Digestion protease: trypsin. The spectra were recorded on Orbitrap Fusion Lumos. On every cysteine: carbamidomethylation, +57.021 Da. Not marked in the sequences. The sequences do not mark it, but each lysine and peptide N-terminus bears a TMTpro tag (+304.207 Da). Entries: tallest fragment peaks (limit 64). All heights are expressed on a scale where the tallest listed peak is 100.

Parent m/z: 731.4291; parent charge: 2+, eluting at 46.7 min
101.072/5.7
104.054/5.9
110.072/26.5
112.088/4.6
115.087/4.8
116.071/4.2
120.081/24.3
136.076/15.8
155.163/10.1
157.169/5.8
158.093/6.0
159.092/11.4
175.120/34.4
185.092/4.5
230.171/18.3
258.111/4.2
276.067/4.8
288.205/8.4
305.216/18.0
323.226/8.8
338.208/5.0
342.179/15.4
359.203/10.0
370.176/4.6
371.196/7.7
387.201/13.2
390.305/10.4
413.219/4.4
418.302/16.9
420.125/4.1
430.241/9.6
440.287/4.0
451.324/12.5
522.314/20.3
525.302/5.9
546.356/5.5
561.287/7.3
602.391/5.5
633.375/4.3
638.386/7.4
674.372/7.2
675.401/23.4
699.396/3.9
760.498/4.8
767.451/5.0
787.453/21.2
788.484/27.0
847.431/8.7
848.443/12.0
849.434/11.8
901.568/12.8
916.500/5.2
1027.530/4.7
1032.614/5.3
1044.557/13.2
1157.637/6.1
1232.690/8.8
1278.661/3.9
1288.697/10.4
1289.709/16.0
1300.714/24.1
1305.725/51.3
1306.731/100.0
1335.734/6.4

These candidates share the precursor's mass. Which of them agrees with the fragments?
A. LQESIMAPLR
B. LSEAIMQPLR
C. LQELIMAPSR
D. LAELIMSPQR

Selected: C, LQELIMAPSR.

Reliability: 99%
Fragment matches:
mz,ion
101.072,immonium Q
104.054,immonium M
112.088,immonium R-NH3
158.093,y1-NH3
175.120,y1
305.216,whole tag
342.179,y3-NH3
359.203,y3
371.196,int. QEL
390.305,a1
413.219,y4-NH3
418.302,b1
430.241,y4
546.356,b2
561.287,y5
674.372,y6
675.401,b3
760.498,a4
787.453,y7
788.484,b4
901.568,b5
916.500,y8
1027.530,y9-NH3
1032.614,b6
1044.557,y9